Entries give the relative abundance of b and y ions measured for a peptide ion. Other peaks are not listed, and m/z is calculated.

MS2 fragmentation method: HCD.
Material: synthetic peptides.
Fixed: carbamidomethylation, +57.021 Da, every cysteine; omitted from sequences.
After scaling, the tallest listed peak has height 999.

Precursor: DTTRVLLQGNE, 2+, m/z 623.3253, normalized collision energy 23
148.060 183 y1
217.082 48 b2
262.103 196 y2
319.125 383 y3
343.695 25 b6^2
400.237 75 b7^2
447.183 371 y4
464.267 225 b8^2
464.764 61 y8^2
474.231 109 b4
492.777 101 b9^2
549.799 75 b10^2
560.267 303 y5
573.299 188 b5
673.352 63 y6
686.383 798 b6
772.420 26 y7
799.467 999 b7
927.526 985 b8
928.521 249 y8
984.547 238 b9
1029.569 26 y9
1098.590 112 b10

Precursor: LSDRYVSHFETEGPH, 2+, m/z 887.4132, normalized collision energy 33
156.077 751 y1
201.123 21 b2
253.130 860 y2
310.151 999 y3
316.150 21 b3
439.194 229 y4
472.251 139 b4
479.741 201 b8^2
540.241 409 y5
553.275 138 b9^2
617.796 263 b10^2
635.315 77 b5
668.320 133 b11^2
669.284 198 y6
729.842 303 y12^2
732.841 114 b12^2
734.383 235 b6
761.352 313 b13^2
787.355 37 y13^2
809.878 150 b14^2
816.352 258 y7
821.415 165 b7
830.871 57 y14^2
953.411 136 y8
958.474 383 b8
1040.443 192 y9
1105.542 171 b9
1139.512 42 y10
1234.585 356 b10
1302.575 58 y11
1335.633 78 b11
1464.675 467 b12
1521.697 407 b13

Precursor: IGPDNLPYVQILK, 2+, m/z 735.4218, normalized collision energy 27
147.113 72 y1
171.113 17 b2
260.197 115 y2
268.166 8 b3
373.281 75 y3
383.193 55 b4
430.766 11 y7^2
497.235 115 b5
501.340 90 y4
600.408 40 y5
610.320 116 b6
650.369 410 y11^2
678.880 211 y12^2
707.372 16 b7
763.471 30 y6
860.524 999 y7
870.436 16 b8
969.504 26 b9
973.608 100 y8
1087.651 80 y9
1097.563 50 b10
1202.678 38 y10
1210.647 42 b11
1299.731 19 y11
1356.752 22 y12

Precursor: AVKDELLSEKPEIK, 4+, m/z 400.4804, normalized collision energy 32
147.113 458 y1
171.113 120 b2
243.650 39 y4^2
260.197 759 y2
272.142 11 b5^2
277.492 14 y7^3
299.208 17 b3
307.697 74 y5^2
315.187 66 y8^3
328.684 11 b6^2
372.219 62 y6^2
389.239 57 y3
414.235 176 b4
415.735 907 y7^2
472.277 217 y8^2
476.936 42 y12^3
486.292 999 y4
509.959 13 y13^3
528.819 27 y9^2
543.277 633 b5
593.340 16 y10^2
614.387 442 y5
650.853 53 y11^2
656.361 384 b6
714.901 30 y12^2
743.430 145 y6
769.445 18 b7
830.462 339 y7
943.546 55 y8
1056.630 9 y9

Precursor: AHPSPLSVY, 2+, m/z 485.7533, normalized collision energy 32
182.081 999 y1
209.103 349 b2
245.624 21 b5^2
281.150 207 y2
306.156 29 b3
345.682 28 b7^2
393.188 288 b4
490.241 50 b5
603.325 173 b6
690.357 331 b7
789.425 153 b8

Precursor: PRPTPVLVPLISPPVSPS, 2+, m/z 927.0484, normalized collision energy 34
106.050 6 y1
203.103 515 y2
254.161 14 b2
290.135 218 y3
452.262 19 b4
479.298 58 b9^2
486.256 73 y5
535.840 25 b10^2
583.309 999 y6
592.382 13 b11^2
635.898 23 b12^2
648.383 24 b6
670.341 85 y7
684.424 40 b13^2
732.951 33 b14^2
761.467 81 b7
782.485 10 b15^2
860.535 408 b8
993.562 26 y10
1070.672 117 b10
1183.756 313 b11
1270.788 811 b12
1367.841 7 b13
1563.962 79 b15
1650.994 109 b16

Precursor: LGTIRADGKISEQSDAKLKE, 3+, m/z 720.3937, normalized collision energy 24
148.060 225 y1
276.155 503 y2
389.239 152 y3
456.767 209 b9^2
513.309 465 b10^2
517.334 71 y4
541.346 62 b5
556.825 163 b11^2
567.786 152 y10^2
588.372 256 y5
621.346 444 b12^2
624.328 186 y11^2
685.375 241 b13^2
703.398 106 y6
716.886 401 y13^2
727.410 416 b7
728.891 72 b14^2
786.405 553 b15^2
790.430 251 y7
821.923 89 b16^2
885.971 557 b17^2
912.526 255 b9
918.489 211 y8
942.513 999 b18^2
1025.610 101 b10
1047.532 92 y9
1134.564 262 y10

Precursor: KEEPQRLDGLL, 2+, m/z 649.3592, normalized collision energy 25
132.102 72 y1
245.186 46 y2
258.145 101 b2
302.207 25 y3
387.187 315 b3
441.246 20 b7^2
456.269 49 y8^2
498.759 636 b8^2
527.270 127 b9^2
530.318 15 y5
583.812 999 b10^2
612.299 16 b5
686.420 52 y6
768.400 45 b6
814.478 18 y7
881.484 28 b7
911.531 696 y8
996.511 53 b8
1040.573 335 y9
1053.532 28 b9
1166.616 29 b10
1169.616 318 y10

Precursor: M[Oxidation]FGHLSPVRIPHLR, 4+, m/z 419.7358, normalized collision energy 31
175.119 116 y1
245.099 5 b4^2
261.661 18 y4^2
288.203 75 y2
295.111 8 b2
329.879 159 y8^3
345.157 3 b6^2
352.133 43 b3
358.889 30 y9^3
396.254 30 y6^2
417.894 6 b11^3
425.262 35 y3
442.270 101 y11^3
445.788 88 y7^2
461.277 88 y12^3
489.191 39 b4
494.314 999 y8^2
510.300 52 y13^3
522.315 83 y4
537.830 470 y9^2
594.372 216 y10^2
626.337 72 b11^2
635.399 32 y5
662.902 17 y11^2
691.412 7 y12^2

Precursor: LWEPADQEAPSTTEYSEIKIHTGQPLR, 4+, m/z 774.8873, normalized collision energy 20
300.171 490 b2
429.213 375 b3
514.619 16 y13^3
581.856 22 y10^2
591.316 18 y15^3
597.303 36 b5
671.383 19 y6
686.360 301 y18^3
689.894 58 y12^2
710.039 75 y19^3
712.330 37 b6
771.425 119 y13^2
795.740 23 y21^3
808.442 33 y7
834.082 25 y22^3
835.947 39 y14^2
840.389 66 b7
857.761 19 y23^3
886.471 62 y15^2
890.112 999 y24^3
933.126 204 y25^3
936.994 26 y16^2
969.431 73 b8
980.510 37 y17^2
1029.037 422 y18^2
1040.468 86 b9
1064.555 82 y19^2
1129.077 20 y20^2

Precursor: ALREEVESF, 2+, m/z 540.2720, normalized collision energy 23
166.086 475 y1
185.128 13 b2
253.118 799 y2
341.230 14 b3
349.695 17 b6^2
382.161 81 y3
414.217 67 b7^2
457.733 230 b8^2
481.229 12 y4
599.315 85 b5
698.383 316 b6
827.426 999 b7
895.416 32 y7
914.458 512 b8